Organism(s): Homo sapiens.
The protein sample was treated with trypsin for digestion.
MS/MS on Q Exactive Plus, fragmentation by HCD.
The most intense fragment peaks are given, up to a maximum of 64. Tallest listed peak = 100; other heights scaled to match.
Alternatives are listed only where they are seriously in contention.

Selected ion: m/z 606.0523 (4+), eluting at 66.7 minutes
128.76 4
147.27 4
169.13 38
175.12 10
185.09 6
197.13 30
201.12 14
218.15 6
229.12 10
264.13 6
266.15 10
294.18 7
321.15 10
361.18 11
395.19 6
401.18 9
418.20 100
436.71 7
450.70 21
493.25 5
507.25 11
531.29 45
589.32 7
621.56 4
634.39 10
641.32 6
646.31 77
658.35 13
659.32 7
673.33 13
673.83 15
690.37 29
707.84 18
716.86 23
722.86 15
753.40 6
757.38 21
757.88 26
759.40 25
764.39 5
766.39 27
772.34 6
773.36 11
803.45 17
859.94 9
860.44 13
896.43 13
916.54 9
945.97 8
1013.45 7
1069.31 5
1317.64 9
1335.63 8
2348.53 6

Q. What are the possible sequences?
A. VPPVLQVLHC(cam)GDESMLDIGGER [99%]

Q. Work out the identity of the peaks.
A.
mz,ion
169.13,a2
175.12,y1
197.13,b2
201.12,int. LD-CO
229.12,int. LD
266.15,y5++
294.18,b3
361.18,y3
401.18,y4-NH3
418.20,y4
436.71,y8-H2O++
531.29,y5
634.39,b6
646.31,y6
658.35,b12++
722.86,b13++
757.38,b14-H2O++
757.88,b14-NH3++
759.40,y7
766.39,b14++
945.97,b17++